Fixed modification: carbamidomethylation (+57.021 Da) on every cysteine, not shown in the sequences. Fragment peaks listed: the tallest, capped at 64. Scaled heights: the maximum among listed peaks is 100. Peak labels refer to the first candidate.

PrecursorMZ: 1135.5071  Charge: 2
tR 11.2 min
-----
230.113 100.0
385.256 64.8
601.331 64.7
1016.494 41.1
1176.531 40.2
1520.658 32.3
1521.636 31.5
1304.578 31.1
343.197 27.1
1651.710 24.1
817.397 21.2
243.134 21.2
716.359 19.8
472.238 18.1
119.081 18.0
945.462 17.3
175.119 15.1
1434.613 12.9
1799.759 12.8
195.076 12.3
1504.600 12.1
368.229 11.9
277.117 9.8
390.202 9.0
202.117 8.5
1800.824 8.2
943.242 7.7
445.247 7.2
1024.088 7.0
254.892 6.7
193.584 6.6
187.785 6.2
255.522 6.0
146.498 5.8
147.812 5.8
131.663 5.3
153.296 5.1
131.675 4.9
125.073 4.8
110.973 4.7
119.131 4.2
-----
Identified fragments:
- y1, 175.119
- y3, 385.256
- y5, 601.331
- y6, 716.359
- y7, 817.397
- y8, 945.462
- y9, 1016.494
- y10, 1176.531
- y11, 1304.578
- y13, 1520.658
- y14, 1651.710
- b2, 230.113
- b3, 343.197
- b4, 472.238
- y3-NH3, 368.229
- a2, 202.117
- int(LE), 243.134
- int(EF), 277.117
- int(LEF), 390.202
Top candidate: TQLEFMSEQCAQTDSEPLR [99%]
PTMs: only the fixed ones
Molecular formula: C93H148N26O36S2
Share of listed intensity explained: 75%
Bonds covered: 14 of 18
Residues whose order the peaks leave open: T1-Q2, S7-E8, S15-E16, P17-L18

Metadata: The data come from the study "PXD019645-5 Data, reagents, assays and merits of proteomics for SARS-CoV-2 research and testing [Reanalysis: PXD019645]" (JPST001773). Digestion enzyme: trypsin. Measurements were performed with Orbitrap Fusion Lumos as the instrument.